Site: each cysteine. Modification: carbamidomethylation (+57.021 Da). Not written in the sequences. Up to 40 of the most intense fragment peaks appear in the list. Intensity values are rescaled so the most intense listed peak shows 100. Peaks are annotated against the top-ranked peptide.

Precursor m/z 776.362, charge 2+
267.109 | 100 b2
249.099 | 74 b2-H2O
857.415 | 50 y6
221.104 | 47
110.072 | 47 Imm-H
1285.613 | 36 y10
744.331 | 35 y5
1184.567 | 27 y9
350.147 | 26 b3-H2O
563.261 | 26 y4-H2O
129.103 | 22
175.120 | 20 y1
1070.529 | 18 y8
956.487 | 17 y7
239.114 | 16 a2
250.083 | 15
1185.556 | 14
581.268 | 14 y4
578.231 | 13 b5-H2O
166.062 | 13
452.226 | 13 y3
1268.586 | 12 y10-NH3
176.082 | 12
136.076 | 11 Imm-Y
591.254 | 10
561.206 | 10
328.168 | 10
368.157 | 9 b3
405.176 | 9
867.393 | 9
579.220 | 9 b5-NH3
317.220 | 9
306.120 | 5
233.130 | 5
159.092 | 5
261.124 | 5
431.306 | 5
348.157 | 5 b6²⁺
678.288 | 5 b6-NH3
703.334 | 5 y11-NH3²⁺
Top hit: EHTNNVLYENYR - 99%
Mods: none
Chemical formula: C67H98N20O23
Calculated monoisotopic mass: 1550.7114 Da
Intensity explained: 74%
Bond coverage: 9 of 11
Order not fixed by the main ion series: E1-H2, N10-Y11

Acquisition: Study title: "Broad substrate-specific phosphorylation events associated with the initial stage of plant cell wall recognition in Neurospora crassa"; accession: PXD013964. The analysed material came from Neurospora crassa. Proteins were cut into peptides with trypsin. The instrument was Q Exactive.